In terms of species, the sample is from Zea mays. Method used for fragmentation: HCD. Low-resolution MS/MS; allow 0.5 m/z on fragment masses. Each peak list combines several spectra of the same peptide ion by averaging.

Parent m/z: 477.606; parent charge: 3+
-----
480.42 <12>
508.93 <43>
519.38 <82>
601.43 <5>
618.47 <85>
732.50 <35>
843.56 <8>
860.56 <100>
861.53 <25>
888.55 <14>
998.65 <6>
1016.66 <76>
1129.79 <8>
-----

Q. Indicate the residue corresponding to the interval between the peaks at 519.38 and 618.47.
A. The difference is 99.09, which corresponds to valine (V), residue mass 99.07.

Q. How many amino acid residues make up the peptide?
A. Residue count: 13.

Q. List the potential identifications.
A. GLMLGVELVTDRK
Confidence: very strong

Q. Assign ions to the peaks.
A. 860.56 -> y7 | 618.47 -> y5 | 519.38 -> y4 | 1016.66 -> y9 | 508.93 -> y9²⁺ | 861.53 -> y7+i | 480.42 -> y8²⁺ | 1129.79 -> y10 | 843.56 -> y7-NH3 | 998.65 -> y9-H2O | 601.43 -> y5-NH3

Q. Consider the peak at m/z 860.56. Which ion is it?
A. The peak at m/z 860.56 is the ion y7, which here means the last 7 residues (ELVTDRK), charge 1+.

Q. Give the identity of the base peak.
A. For m/z 860.56, the assignment is y7: the last 7 residues (ELVTDRK), charge 1+.

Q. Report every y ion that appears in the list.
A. y4, y5, y7, y8, y9 and y10.